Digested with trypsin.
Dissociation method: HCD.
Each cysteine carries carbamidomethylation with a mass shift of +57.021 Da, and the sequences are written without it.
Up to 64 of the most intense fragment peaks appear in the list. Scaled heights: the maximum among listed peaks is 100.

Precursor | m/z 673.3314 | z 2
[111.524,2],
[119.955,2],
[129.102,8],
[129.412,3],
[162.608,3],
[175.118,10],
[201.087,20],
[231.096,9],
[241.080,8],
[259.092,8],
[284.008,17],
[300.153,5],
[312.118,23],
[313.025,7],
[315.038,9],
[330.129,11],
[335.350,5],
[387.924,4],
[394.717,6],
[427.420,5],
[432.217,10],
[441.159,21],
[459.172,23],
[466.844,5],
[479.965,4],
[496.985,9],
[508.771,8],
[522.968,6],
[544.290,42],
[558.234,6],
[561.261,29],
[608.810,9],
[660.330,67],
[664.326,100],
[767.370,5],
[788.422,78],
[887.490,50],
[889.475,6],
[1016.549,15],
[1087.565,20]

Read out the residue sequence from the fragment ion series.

In neutral form, the 2+ precursor at m/z 673.3314 has a mass of 1344.648 Da.

y series, reading in from the C-terminus, initial value water plus a proton (19.018):
y1 175.118: +156.100 = R
y3 432.217: +257.099 = a mass that would fit A + W, or C(+57.02) + P, or E + Q
y4 561.261: +129.044 = E
y5 660.330: +99.069 = V
y6 788.422: +128.092 = K
y7 887.490: +99.068 = V
y9 1087.565: +200.075 = a mass that would fit A + E
Step from the last y ion to MH+: 258.09 = perhaps E + E

Beginning at a proton (1.007), read the b ions from the N-terminus:
b2 259.092: +258.085 = perhaps E + E
b3 330.129: +71.037 = A
b4 459.172: +129.043 = E
b5 558.234: +99.062 = V

Reading, N- to C-terminus: (258.085 Da)AEVKVE(257.099 Da)R (unresolved stretches are given as masses).

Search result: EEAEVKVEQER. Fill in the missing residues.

258.085 Da is EE, whose residues add up to 258.085.
257.099 Da is QE, whose residues add up to 257.101.
Total: 1344.652 Da calculated, 1344.648 Da from the precursor.

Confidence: 99%
Explained peaks:
664.326 → p-H2O++
788.422 → y6
660.330 → y5
887.490 → y7
544.290 → y9++
561.261 → y4
459.172 → b4
312.118 → b3-H2O
441.159 → b4-H2O
201.087 → int(EA)
1087.565 → y9
330.129 → b3
432.217 → y3
175.118 → y1
608.810 → y10++
231.096 → a2
259.092 → b2
508.771 → y8++
241.080 → b2-H2O
394.717 → y6++
558.234 → b5
300.153 → int(AEV)